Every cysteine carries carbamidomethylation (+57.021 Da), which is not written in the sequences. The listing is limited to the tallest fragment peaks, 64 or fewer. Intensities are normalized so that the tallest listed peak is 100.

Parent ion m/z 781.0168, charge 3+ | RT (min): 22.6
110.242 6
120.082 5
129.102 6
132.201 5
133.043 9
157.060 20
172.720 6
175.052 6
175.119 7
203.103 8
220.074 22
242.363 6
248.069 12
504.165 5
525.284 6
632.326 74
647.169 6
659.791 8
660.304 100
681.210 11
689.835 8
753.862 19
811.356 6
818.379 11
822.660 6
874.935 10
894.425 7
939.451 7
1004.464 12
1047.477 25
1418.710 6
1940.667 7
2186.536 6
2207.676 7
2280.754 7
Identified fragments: 120.082 [immonium F] | 133.043 [a1] | 175.119 [y1] | 220.074 [a2] | 248.069 [b2] | 632.326 [y10^2] | 689.835 [y11^2] | 753.862 [y12^2] | 818.379 [y13^2] | 874.935 [y14^2] | 894.425 [y7] | 939.451 [y15^2] | 1047.477 [y17^2]
First choice: CSSEELEQN[Deamidated]NRVTENEFVR
Posterior probability: 95%
Alternatives: -
Elemental formula: C94H149N29O39S; Error: -0.1 ppm; Source protein: Coiled-coil domain-containing protein 40 (CCDC40, Q4G0X9); Observed mass: 2340.029 Da; Residues the ladder does not order: C1-S2, S3-E4, N10-V12, T13-V18

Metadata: The analysed material came from Homo sapiens. Experimental condition: material: ejaculated spermatozoa. Protein cleavage by trypsin. The method of fragmentation was HCD.